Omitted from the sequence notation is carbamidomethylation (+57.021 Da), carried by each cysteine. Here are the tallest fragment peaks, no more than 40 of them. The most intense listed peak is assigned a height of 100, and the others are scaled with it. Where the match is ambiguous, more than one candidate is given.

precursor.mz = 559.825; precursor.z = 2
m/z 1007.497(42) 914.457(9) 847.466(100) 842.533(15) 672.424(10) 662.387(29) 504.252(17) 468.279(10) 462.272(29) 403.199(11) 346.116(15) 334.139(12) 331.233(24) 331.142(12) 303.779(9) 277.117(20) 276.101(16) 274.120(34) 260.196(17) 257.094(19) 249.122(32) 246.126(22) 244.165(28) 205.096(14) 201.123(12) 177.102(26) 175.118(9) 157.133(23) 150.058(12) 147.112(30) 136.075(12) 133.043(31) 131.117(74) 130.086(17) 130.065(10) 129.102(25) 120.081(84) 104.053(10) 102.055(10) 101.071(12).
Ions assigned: 147.112 y1 +K, 244.165 y2 +P, 672.424 y6, 842.533 y8 +GI, 277.117 b2 +FE, 334.139 b3 +G, 129.102 y1-H2O, 130.086 y1-NH3, 249.122 a2, 102.055 Imm-E, 120.081 Imm-F
Likeliest peptide: FEGITLTIPK (confidence 99%)
Modifications: none; Elemental formula: C53H87N11O15; Monoisotopic mass: 1117.6383 Da; Explained intensity: 30%; From protein: Adrenodoxin-like (LOC116304537, A0A6P8IVI2); Position in protein: 148-157; Observed mass: 1117.635 Da; Specificity: one end was not made by the enzyme

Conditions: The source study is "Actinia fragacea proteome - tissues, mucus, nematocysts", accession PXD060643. The sample was obtained from Actinia fragacea. Recorded for this sample: extract: SDT buffer protein extract, trypsin digest. Enzyme: trypsin. Note that the data were acquired on Q Exactive HF with HCD fragmentation.